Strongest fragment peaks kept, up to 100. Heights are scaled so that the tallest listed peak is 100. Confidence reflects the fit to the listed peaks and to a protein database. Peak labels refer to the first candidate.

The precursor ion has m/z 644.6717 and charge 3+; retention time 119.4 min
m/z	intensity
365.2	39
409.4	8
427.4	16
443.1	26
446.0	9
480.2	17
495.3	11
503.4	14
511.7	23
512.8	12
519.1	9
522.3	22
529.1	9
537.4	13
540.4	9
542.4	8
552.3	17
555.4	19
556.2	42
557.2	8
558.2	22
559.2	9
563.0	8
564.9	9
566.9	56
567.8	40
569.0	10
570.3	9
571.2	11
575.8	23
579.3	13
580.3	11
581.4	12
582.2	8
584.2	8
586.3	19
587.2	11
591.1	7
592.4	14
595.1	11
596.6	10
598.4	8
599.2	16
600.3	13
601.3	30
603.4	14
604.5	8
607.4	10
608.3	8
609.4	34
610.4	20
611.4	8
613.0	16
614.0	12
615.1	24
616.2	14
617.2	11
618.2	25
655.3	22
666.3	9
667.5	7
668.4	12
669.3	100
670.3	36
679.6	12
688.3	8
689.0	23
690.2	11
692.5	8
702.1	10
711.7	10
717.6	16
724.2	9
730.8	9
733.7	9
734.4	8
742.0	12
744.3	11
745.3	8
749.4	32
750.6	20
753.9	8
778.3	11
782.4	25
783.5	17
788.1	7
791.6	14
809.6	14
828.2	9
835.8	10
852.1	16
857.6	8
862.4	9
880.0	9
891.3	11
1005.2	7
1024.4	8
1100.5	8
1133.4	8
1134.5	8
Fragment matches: 427.4 (y_3), 511.7 (b_8++), 529.1 (b_4), 556.2 (y_4), 557.2 (y_4 iso1), 566.9 (b_9-H2O++), 575.8 (b_9++), 666.3 (b_5), 669.3 (y_5), 670.3 (y_5 iso1), 689.0 (b_11++), 782.4 (y_6), 852.1 (y_13++), 1024.4 (y_8)
Suggested sequence: QTWIHEINQILENQR(+10) [very strong]
Chemical formula: C78[13C]6H132N22[15N]4O26
Theoretical neutral mass: 1930.9889 Da
Precursor mass error: +2.3 ppm
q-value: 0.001
Precursor neutral mass: 1930.993 Da
Residues the ladder does not order: Q1-T2, W3-I4, E6-I7, N13-R15

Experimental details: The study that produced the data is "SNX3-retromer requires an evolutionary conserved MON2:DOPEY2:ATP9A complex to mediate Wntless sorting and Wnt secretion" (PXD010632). Species of origin: Homo sapiens. Sample details: strain: RPE-1; material: cell lysate; extract: GFP nanotrap immunoprecipitation; silac channels: GFP (light), GFP-SNX3 (medium), GFP-SNX12 (heavy). The digest was prepared with trypsin. The instrument in this experiment was LTQ Orbitrap Velos; ions were fragmented by CID. MS2 resolution: low (0.5 m/z tolerance).